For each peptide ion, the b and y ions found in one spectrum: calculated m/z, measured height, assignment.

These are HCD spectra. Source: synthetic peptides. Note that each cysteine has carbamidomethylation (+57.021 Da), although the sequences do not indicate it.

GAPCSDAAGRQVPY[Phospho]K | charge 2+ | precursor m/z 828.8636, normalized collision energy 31
Mz:390.142 abundance:5.0 ann:y2
Mz:487.195 abundance:62.0 ann:y3
Mz:586.264 abundance:4.0 ann:y4
Mz:636.293 abundance:2.0 ann:y11^2+
Mz:764.834 abundance:100.0 ann:y13^2+
Mz:800.353 abundance:2.0 ann:y14^2+
Mz:927.445 abundance:6.0 ann:y7
Mz:943.405 abundance:4.0 ann:b10
Mz:998.482 abundance:4.0 ann:y8
Mz:1069.519 abundance:8.0 ann:y9
Mz:1071.464 abundance:4.0 ann:b11
Mz:1170.532 abundance:35.0 ann:b12
Mz:1184.546 abundance:3.0 ann:y10
Mz:1271.578 abundance:7.0 ann:y11
Mz:1431.609 abundance:1.0 ann:y12
Mz:1528.661 abundance:1.0 ann:y13

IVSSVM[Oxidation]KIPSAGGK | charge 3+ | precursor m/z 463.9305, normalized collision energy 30
Mz:147.113 abundance:11.0 ann:y1
Mz:204.134 abundance:5.0 ann:y2
Mz:213.160 abundance:25.0 ann:b2
Mz:258.642 abundance:7.0 ann:y6^2+
Mz:261.156 abundance:11.0 ann:y3
Mz:300.192 abundance:1.0 ann:b3
Mz:332.193 abundance:8.0 ann:y4
Mz:381.215 abundance:3.0 ann:b7^2+
Mz:419.225 abundance:9.0 ann:y5
Mz:452.750 abundance:16.0 ann:y9^2+
Mz:502.284 abundance:12.0 ann:y10^2+
Mz:516.278 abundance:100.0 ann:y6
Mz:545.800 abundance:13.0 ann:y11^2+
Mz:589.316 abundance:68.0 ann:y12^2+
Mz:629.362 abundance:23.0 ann:y7
Mz:633.328 abundance:1.0 ann:b6
Mz:638.850 abundance:23.0 ann:y13^2+
Mz:757.457 abundance:16.0 ann:y8
Mz:761.423 abundance:6.0 ann:b7
Mz:904.492 abundance:9.0 ann:y9
Mz:1003.560 abundance:1.0 ann:y10

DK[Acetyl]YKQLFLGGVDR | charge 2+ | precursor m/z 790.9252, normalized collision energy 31
Mz:175.119 abundance:25.0 ann:y1
Mz:286.140 abundance:83.0 ann:b2
Mz:290.146 abundance:4.0 ann:y2
Mz:389.214 abundance:6.0 ann:y3
Mz:446.236 abundance:7.0 ann:y4
Mz:449.203 abundance:30.0 ann:b3
Mz:503.257 abundance:39.0 ann:y5
Mz:566.827 abundance:21.0 ann:y10^2+
Mz:577.298 abundance:3.0 ann:b4
Mz:616.341 abundance:32.0 ann:y6
Mz:648.359 abundance:15.0 ann:y11^2+
Mz:705.357 abundance:20.0 ann:b5
Mz:733.412 abundance:28.0 ann:y12^2+
Mz:763.410 abundance:67.0 ann:y7
Mz:818.441 abundance:15.0 ann:b6
Mz:876.494 abundance:73.0 ann:y8
Mz:965.509 abundance:5.0 ann:b7
Mz:1004.552 abundance:100.0 ann:y9
Mz:1078.593 abundance:4.0 ann:b8
Mz:1132.647 abundance:54.0 ann:y10
Mz:1291.704 abundance:1.0 ann:b11
Mz:1295.711 abundance:38.0 ann:y11
Mz:1406.731 abundance:3.0 ann:b12

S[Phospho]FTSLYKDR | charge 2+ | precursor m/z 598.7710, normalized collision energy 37
Mz:175.119 abundance:61.0 ann:y1
Mz:290.146 abundance:22.0 ann:y2
Mz:291.156 abundance:4.0 ann:y4^2+
Mz:315.074 abundance:6.0 ann:b2
Mz:347.698 abundance:5.0 ann:y5^2+
Mz:391.214 abundance:10.0 ann:y6^2+
Mz:416.122 abundance:3.0 ann:b3
Mz:418.241 abundance:34.0 ann:y3
Mz:441.738 abundance:10.0 ann:y7^2+
Mz:515.272 abundance:2.0 ann:y8^2+
Mz:581.304 abundance:100.0 ann:y4
Mz:694.388 abundance:58.0 ann:y5
Mz:781.420 abundance:73.0 ann:y6
Mz:882.468 abundance:29.0 ann:y7
Mz:1029.536 abundance:1.0 ann:y8

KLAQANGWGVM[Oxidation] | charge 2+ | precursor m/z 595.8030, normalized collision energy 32
Mz:166.053 abundance:100.0 ann:y1
Mz:242.186 abundance:1.0 ann:b2
Mz:265.122 abundance:15.0 ann:y2
Mz:313.223 abundance:3.0 ann:b3
Mz:322.143 abundance:8.0 ann:y3
Mz:441.282 abundance:2.0 ann:b4
Mz:463.746 abundance:2.0 ann:b9^2+
Mz:508.222 abundance:3.0 ann:y4
Mz:512.319 abundance:3.0 ann:b5
Mz:565.244 abundance:2.0 ann:y5
Mz:626.362 abundance:3.0 ann:b6
Mz:683.383 abundance:3.0 ann:b7
Mz:869.463 abundance:8.0 ann:b8
Mz:926.484 abundance:22.0 ann:b9
Mz:1025.553 abundance:15.0 ann:b10

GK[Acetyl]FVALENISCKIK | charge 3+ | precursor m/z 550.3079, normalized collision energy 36
Mz:147.113 abundance:14.0 ann:y1
Mz:228.134 abundance:100.0 ann:b2
Mz:260.197 abundance:8.0 ann:y2
Mz:318.181 abundance:52.0 ann:y5^2+
Mz:375.203 abundance:27.0 ann:b3
Mz:388.292 abundance:13.0 ann:y3
Mz:496.266 abundance:10.0 ann:y8^2+
Mz:545.308 abundance:9.0 ann:b5
Mz:548.323 abundance:18.0 ann:y4
Mz:552.808 abundance:18.0 ann:y9^2+
Mz:588.326 abundance:20.0 ann:y10^2+
Mz:635.354 abundance:75.0 ann:y5
Mz:637.860 abundance:10.0 ann:y11^2+
Mz:658.392 abundance:3.0 ann:b6
Mz:711.395 abundance:11.0 ann:y12^2+
Mz:748.439 abundance:23.0 ann:y6
Mz:862.482 abundance:51.0 ann:y7
Mz:991.524 abundance:58.0 ann:y8
Mz:1104.608 abundance:29.0 ann:y9
Mz:1175.645 abundance:51.0 ann:y10

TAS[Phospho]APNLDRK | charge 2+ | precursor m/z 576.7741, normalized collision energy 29
Mz:147.113 abundance:4.0 ann:y1
Mz:173.092 abundance:17.0 ann:b2
Mz:303.214 abundance:15.0 ann:y2
Mz:340.090 abundance:4.0 ann:b3
Mz:371.714 abundance:27.0 ann:y6^2+
Mz:407.233 abundance:13.0 ann:y7^2+
Mz:418.241 abundance:4.0 ann:y3
Mz:490.732 abundance:5.0 ann:y8^2+
Mz:531.325 abundance:4.0 ann:y4
Mz:645.368 abundance:9.0 ann:y5
Mz:742.421 abundance:100.0 ann:y6
Mz:813.458 abundance:22.0 ann:y7
Mz:980.456 abundance:3.0 ann:y8

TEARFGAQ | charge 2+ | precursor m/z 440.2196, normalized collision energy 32
Mz:147.076 abundance:28.0 ann:y1
Mz:218.114 abundance:5.0 ann:y2
Mz:231.098 abundance:19.0 ann:b2
Mz:302.135 abundance:2.0 ann:b3
Mz:331.666 abundance:2.0 ann:b6^2+
Mz:422.203 abundance:3.0 ann:y4
Mz:458.236 abundance:7.0 ann:b4
Mz:578.305 abundance:9.0 ann:y5
Mz:605.304 abundance:5.0 ann:b5
Mz:649.342 abundance:100.0 ann:y6
Mz:662.326 abundance:14.0 ann:b6
Mz:733.363 abundance:30.0 ann:b7
Mz:778.384 abundance:26.0 ann:y7